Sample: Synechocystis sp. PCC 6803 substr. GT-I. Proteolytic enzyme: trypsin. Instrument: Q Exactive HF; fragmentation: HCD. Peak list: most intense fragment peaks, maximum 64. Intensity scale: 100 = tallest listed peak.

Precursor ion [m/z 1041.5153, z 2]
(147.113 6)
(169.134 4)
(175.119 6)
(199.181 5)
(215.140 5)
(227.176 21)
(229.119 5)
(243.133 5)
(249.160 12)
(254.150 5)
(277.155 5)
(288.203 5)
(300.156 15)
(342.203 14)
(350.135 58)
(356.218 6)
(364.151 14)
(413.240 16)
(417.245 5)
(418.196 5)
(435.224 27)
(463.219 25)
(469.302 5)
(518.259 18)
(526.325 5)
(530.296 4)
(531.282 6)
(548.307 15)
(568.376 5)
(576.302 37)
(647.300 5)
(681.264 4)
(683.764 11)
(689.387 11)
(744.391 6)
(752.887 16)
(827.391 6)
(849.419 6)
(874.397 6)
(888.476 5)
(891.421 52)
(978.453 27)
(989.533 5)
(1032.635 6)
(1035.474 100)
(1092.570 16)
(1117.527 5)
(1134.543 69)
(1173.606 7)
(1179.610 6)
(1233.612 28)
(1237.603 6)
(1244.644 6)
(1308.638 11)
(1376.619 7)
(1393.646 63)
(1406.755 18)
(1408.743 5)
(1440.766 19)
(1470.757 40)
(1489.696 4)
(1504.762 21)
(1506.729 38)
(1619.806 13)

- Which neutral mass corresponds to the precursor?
  From (m/z − 1.00728) × 2 we get 2081.016 Da.

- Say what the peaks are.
  147.113 y1, 199.181 internal LL-CO, 227.176 internal LL, 229.119 internal DL, 300.156 internal ADL, 342.203 internal DLL, 350.135 b3, 413.240 internal ADLL, 435.224 a4, 463.219 b4, 518.259 y4, 548.307 a5, 576.302 b5, 647.300 y5, 689.387 b6, 849.419 b7, 874.397 y7-NH3, 891.421 y7, 978.453 y8, 1035.474 y9, 1134.543 y10, 1173.606 b11-H2O, 1233.612 y11, 1376.619 y12-NH3, 1393.646 y12, 1489.696 y13-NH3, 1506.729 y13, 1619.806 y14

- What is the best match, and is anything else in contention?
  YADLLLC[Carbamidomethyl]VVGSPFENQEK
Confidence in the match: 0.99

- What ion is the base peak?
  The peak at m/z 1035.474 comes from y9, that is, the last 9 residues (GSPFENQEK), charge 1+.

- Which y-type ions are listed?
  y1, y4, y5, y7, y8, y9, y10, y11, y12, y13 and y14.

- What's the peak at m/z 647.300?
  The identity of the m/z 647.300 peak is y5: the last 5 residues (ENQEK), charge 1+.

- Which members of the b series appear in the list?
  b3, b4, b5, b6 and b7.